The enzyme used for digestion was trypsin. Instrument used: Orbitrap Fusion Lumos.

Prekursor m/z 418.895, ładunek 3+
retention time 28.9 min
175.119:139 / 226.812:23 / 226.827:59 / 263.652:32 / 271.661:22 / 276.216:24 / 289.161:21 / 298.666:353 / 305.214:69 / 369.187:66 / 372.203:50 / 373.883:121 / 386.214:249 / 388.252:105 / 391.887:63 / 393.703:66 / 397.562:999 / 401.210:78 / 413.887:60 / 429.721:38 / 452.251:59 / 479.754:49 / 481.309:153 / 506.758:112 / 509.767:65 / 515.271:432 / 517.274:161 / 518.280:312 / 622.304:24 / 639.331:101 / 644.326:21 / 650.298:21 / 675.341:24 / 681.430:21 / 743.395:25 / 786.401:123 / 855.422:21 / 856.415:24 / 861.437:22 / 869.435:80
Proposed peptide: (+304.21)-M(+15.99)FNRPNR 99%
Modified residues: a TMTpro tag on the N-terminus and oxidation on M1; Molecular formula: C47[13C]7H88N16[15N]2O14S; Calculated monoisotopic mass: 1253.6624 Da; Backbone bonds with an ion: 5 of 6; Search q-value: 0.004
Matched peaks:
| m/z | ion |
|---|---|
| 175.119 | y1 |
| 271.661 | y4(2+) |
| 289.161 | y2 |
| 305.214 | cleaved tag |
| 369.187 | y3-NH3 |
| 386.214 | y3 |
| 393.703 | y6-NH3(2+) |
| 397.562 | parent-CH4SO(3+) |
| 452.251 | b1 |
| 639.331 | y5-NH3 |
| 786.401 | y6-NH3 |